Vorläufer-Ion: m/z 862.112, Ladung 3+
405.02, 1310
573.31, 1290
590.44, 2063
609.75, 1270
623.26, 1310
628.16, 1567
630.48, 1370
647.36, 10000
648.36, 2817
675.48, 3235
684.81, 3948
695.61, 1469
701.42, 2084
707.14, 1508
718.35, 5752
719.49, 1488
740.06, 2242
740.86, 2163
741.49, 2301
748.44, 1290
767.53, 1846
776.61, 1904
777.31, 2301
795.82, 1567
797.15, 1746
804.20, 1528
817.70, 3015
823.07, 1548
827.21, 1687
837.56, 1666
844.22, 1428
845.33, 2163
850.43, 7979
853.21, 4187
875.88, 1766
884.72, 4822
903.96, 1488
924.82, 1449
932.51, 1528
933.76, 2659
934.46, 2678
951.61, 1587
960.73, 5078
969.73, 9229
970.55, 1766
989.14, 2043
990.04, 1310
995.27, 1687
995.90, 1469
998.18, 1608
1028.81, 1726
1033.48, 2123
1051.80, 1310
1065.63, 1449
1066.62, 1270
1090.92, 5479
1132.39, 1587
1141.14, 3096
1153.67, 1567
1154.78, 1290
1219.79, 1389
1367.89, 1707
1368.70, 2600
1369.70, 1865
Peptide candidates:
1. AIQTTVHSDTVTIIATDVAGNATER 99%
Calculated mass: 2583.3140 Da
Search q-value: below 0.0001
Order not fixed by the main ion series: A1-V11, I14-A15, N21-A22, E24-R25
Ion assignments: y5 = 590.44, y6 +G = 647.36, y7 +A = 718.35, y8 +V = 817.70, y9 +D = 932.51, y10 +T = 1033.48, y12^2 +IA = 609.75, b11 = 1153.67, b12^2 +T = 628.16, b13 +I = 1367.89, b13^2 = 684.81, b15^2 +IA = 776.61, b16^2 +T = 827.21, b17^2 +D = 884.72, b18^2 +V = 934.46, b19^2 +A = 969.73, b20^2 +G = 998.18, b22^2 +NA = 1090.92, b23^2 +T = 1141.14, y5-NH3 = 573.31, y7-NH3 = 701.42, b13-H2O^2 = 675.48, b15-H2O^2 = 767.53, b19-H2O^2 = 960.73, b20-H2O^2 = 989.14, y6+i = 648.36, y7+i = 719.49, b11+i = 1154.78

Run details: The study covers Bathymodiolus thermophilus and Bathymodiolus azoricus. Conditions of this sample: material: gill tissue. Peptides were generated by digestion with trypsin. Expect fragment mass errors of up to 0.5 m/z.